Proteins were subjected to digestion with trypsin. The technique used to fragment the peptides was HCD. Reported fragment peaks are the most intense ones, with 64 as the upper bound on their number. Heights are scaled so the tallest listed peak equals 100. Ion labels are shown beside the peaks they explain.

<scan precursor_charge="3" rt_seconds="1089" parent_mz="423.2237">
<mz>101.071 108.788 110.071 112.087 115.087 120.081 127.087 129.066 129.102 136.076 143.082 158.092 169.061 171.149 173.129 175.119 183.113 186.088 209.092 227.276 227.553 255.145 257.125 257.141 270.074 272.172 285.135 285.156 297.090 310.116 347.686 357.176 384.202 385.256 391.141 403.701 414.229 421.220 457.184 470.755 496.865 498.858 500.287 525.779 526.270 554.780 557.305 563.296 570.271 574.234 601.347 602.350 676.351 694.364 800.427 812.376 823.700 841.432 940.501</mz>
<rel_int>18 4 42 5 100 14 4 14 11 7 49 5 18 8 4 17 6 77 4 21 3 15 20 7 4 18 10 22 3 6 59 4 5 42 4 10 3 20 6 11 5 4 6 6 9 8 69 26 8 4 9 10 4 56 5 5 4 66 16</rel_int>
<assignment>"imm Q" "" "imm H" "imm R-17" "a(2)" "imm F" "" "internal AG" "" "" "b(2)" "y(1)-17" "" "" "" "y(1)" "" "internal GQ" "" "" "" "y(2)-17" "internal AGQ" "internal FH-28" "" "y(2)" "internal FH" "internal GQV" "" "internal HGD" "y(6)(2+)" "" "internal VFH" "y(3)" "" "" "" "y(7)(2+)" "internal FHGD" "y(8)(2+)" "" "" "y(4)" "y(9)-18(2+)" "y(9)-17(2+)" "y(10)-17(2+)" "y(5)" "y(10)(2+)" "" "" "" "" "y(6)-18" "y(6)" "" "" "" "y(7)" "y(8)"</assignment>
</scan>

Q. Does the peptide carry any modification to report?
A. No, none to report.

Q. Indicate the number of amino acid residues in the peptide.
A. Residues: 12.

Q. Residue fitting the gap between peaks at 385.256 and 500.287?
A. The distance between the peaks is 115.031, which fits the residue mass of aspartate (D), 115.027.

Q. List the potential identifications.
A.
#1 AAGQVFHGDIPR (confident, 99%)

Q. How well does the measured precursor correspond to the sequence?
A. The calculated value is m/z 423.2229, and the resulting error is +1.9 ppm.

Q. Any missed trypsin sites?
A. It has none.